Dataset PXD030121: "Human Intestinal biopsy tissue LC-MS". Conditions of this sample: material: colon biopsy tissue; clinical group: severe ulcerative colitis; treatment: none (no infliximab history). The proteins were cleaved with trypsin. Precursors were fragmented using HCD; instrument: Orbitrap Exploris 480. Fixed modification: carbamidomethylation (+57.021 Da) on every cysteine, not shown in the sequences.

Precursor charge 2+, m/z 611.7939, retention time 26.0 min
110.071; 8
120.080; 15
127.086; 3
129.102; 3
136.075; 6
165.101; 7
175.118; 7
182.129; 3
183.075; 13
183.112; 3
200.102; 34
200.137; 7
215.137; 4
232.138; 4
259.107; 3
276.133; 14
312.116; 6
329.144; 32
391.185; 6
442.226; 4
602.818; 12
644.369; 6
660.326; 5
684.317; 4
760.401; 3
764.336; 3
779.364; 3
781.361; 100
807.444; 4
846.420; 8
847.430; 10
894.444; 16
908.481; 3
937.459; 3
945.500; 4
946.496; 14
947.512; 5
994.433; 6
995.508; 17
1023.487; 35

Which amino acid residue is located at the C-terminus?
Arginine, i.e. R.

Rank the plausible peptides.
AQELPSMYQR (prob. 99%)

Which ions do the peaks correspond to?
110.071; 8 [unknown]
120.080; 15 [unknown]
127.086; 3 [unknown]
129.102; 3 [unknown]
136.075; 6 [imm. Y]
165.101; 7 [unknown]
175.118; 7 [y1]
182.129; 3 [unknown]
183.075; 13 [b2-NH3]
183.112; 3 [unknown]
200.102; 34 [b2]
200.137; 7 [unknown]
215.137; 4 [unknown]
232.138; 4 [unknown]
259.107; 3 [unknown]
276.133; 14 [unknown]
312.116; 6 [b3-NH3]
329.144; 32 [b3]
391.185; 6 [y6++]
442.226; 4 [b4]
602.818; 12 [unknown]
644.369; 6 [unknown]
660.326; 5 [unknown]
684.317; 4 [y5]
760.401; 3 [unknown]
764.336; 3 [y6-NH3]
779.364; 3 [unknown]
781.361; 100 [y6]
807.444; 4 [unknown]
846.420; 8 [unknown]
847.430; 10 [unknown]
894.444; 16 [y7]
908.481; 3 [unknown]
937.459; 3 [unknown]
945.500; 4 [unknown]
946.496; 14 [unknown]
947.512; 5 [unknown]
994.433; 6 [unknown]
995.508; 17 [unknown]
1023.487; 35 [y8]

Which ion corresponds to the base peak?
Ion: y6. m/z: 781.361. Corresponds to the last 6 residues (PSMYQR), charge 1+.

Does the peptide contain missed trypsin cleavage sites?
No site was missed.